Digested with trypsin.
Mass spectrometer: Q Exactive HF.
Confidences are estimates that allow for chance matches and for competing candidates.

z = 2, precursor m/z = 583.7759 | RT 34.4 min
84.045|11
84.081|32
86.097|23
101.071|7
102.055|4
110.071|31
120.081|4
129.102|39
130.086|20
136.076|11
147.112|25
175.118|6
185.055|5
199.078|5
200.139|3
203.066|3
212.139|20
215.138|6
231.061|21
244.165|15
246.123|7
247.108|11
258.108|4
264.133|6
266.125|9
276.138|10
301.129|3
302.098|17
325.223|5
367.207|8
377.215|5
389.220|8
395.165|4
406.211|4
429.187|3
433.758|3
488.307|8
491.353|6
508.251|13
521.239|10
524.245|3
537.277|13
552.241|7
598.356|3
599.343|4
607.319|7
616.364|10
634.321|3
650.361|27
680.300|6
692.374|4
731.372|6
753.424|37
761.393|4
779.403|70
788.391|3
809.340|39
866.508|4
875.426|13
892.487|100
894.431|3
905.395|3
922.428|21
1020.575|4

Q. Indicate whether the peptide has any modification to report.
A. Yes, this peptide carries carbamidomethylation on C8.

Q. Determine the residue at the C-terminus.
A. Lysine, written K.

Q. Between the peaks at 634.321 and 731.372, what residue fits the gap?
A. The match is proline (P): gap 97.051, residue mass 97.053.

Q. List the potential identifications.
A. QYSGPIDC[Carbamidomethyl]VK
Assignment confidence: near certain, 99%

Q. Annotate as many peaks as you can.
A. 84.045 [immonium Q-NH3], 84.081 [immonium K-NH3], 86.097 [immonium L/I], 101.071 [a1], 129.102 [y1-H2O], 130.086 [y1-NH3], 136.076 [immonium Y], 147.112 [y1], 264.133 [a2], 406.211 [y3], 521.239 [y4], 634.321 [y5], 731.372 [y6], 788.391 [y7], 875.426 [y8]
Likely interfering peptide: M[Oxidation]KLELAQYR, 2+, precursor 584.31. Ions: 175.118 [y1], 276.138 [b2], 389.220 [b3], 537.277 [y4], 650.361 [y5], 779.403 [y6], 892.487 [y7], 1020.575 [y8]